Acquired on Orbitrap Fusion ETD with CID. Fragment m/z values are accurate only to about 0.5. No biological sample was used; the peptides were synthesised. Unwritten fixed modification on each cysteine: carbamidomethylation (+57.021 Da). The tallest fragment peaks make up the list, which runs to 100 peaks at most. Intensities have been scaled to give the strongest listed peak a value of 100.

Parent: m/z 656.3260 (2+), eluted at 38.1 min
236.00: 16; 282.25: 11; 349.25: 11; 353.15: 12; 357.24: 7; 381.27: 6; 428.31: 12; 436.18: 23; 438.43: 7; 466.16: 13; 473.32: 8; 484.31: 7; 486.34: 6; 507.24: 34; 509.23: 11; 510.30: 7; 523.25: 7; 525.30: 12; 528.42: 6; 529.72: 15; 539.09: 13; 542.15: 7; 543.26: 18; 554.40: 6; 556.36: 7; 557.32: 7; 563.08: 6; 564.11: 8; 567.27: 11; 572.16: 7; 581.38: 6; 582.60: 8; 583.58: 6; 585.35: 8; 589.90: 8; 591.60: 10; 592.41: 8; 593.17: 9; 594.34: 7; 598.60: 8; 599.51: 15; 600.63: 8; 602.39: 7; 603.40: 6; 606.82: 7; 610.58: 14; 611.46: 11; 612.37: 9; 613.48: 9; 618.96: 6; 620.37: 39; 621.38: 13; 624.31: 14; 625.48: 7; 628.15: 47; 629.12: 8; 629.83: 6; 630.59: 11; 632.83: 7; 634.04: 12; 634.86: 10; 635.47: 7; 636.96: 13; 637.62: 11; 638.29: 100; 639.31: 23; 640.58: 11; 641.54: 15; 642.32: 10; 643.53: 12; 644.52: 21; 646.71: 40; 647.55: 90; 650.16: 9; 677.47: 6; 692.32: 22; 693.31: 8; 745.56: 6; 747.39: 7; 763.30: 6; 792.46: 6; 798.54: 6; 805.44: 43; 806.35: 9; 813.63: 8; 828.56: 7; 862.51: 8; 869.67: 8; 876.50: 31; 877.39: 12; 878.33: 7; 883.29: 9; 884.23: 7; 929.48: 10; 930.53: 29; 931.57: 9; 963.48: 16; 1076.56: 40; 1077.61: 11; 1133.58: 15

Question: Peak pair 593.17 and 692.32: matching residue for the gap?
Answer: The spacing of 99.15 matches valine (V), whose residue mass is 99.07.

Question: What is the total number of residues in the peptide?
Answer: 12 residues.

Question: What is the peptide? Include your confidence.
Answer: HNLNNVIASLGC
Chance of being right: 0.99
Other contenders: none close

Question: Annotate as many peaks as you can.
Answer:
- y(2), 236.00
- y(3), 349.25
- y(4), 436.18
- y(5), 507.24
- y(6), 620.37
- b(5), 593.17
- b(6), 692.32
- b(7), 805.44
- b(8), 876.50
- b(9), 963.48
- b(10), 1076.56
- b(11), 1133.58
- y(9)-H2O, 929.48
- prec-H2O++, 647.55
- y(6) isotope, 621.38
- b(6) isotope, 693.31
- b(7) isotope, 806.35
- b(8) isotope, 877.39
- b(10) isotope, 1077.61

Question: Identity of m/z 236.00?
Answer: m/z 236.00 is labelled y(2), which refers to the last 2 residues (GC), charge 1+.

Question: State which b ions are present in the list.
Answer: b5, b6, b7, b8, b9, b10 and b11.